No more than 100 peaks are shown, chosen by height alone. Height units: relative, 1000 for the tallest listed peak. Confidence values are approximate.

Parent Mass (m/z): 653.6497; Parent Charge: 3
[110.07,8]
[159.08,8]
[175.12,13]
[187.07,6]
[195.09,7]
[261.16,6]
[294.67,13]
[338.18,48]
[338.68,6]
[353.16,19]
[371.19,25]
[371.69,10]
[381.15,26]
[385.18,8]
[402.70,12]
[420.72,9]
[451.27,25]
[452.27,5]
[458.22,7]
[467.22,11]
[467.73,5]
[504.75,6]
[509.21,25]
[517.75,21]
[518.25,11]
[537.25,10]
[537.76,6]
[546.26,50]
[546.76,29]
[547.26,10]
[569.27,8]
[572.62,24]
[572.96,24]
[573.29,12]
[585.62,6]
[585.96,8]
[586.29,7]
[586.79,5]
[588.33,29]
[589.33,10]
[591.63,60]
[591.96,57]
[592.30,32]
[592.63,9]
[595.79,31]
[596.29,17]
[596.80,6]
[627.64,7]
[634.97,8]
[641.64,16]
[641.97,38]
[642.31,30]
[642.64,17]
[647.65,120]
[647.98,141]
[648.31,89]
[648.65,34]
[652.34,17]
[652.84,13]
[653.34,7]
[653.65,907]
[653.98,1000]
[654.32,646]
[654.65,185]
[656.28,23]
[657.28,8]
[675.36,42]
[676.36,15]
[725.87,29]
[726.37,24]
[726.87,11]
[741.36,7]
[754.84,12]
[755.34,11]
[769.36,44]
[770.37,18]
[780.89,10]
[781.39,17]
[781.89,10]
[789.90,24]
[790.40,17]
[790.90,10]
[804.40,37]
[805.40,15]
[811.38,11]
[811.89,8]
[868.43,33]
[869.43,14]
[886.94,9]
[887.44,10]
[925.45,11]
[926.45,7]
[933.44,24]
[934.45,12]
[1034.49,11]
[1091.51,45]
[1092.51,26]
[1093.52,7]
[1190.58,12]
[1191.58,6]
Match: GEGHQFLVGTEESHIYR - 99%
Mods: none | Explained intensity: 95% | Cleavages seen: 15 of 16 | Residues whose order the peaks leave open: G1-E2
Interpreted peaks:
immonium H: 110.07
a2: 159.08
y1: 175.12
b2: 187.07
internal GH: 195.09
internal FL: 261.16
y4++: 294.67
y2: 338.18
a4: 353.16
b4: 381.15
b7++: 385.18
y6++: 402.70
y3: 451.27
y3 isotope: 452.27
y7-H2O++: 458.22
y7++: 467.22
y7++ isotope: 467.73
b10-H2O++: 504.75
b5: 509.21
y8++: 517.75
y8++ isotope: 518.25
y9-H2O++: 537.25
y9-H2O++ isotope: 537.76
y9++: 546.26
y9++ isotope: 546.76
y9++ 2nd isotope: 547.26
b11-H2O++: 569.27
y14+++: 572.62
y14+++ isotope: 572.96
y14+++ 2nd isotope: 573.29
y4: 588.33
y4 isotope: 589.33
y15+++: 591.63
y15+++ isotope: 591.96
y15+++ 2nd isotope: 592.30
y15+++ 3rd isotope: 592.63
y10++: 595.79
y10++ isotope: 596.29
y10++ 2nd isotope: 596.80
p-H2O+++: 647.65
p-H2O+++ isotope: 647.98
p-H2O+++ 2nd isotope: 648.31
p-H2O+++ 3rd isotope: 648.65
p+++: 653.65
p+++ isotope: 653.98
p+++ 2nd isotope: 654.32
p+++ 3rd isotope: 654.65
b6: 656.28
b6 isotope: 657.28
y5: 675.36
y5 isotope: 676.36
y12++: 725.87
y12++ isotope: 726.37
y12++ 2nd isotope: 726.87
b14++: 754.84
b14++ isotope: 755.34
b7: 769.36
b7 isotope: 770.37
y13-H2O++: 780.89
y13-NH3++: 781.39
y13-NH3++ isotope: 781.89
y13++: 789.90
y13++ isotope: 790.40
y13++ 2nd isotope: 790.90
y6: 804.40
y6 isotope: 805.40
b15++: 811.38
b15++ isotope: 811.89
b8: 868.43
b8 isotope: 869.43
y15++: 886.94
y15++ isotope: 887.44
b9: 925.45
b9 isotope: 926.45
y7: 933.44
y7 isotope: 934.45
y8: 1034.49
y9: 1091.51
y9 isotope: 1092.51
y9 2nd isotope: 1093.52
y10: 1190.58
y10 isotope: 1191.58

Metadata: Recorded for this sample: run type: standard. The fragments were produced by HCD. Source: synthetic peptides.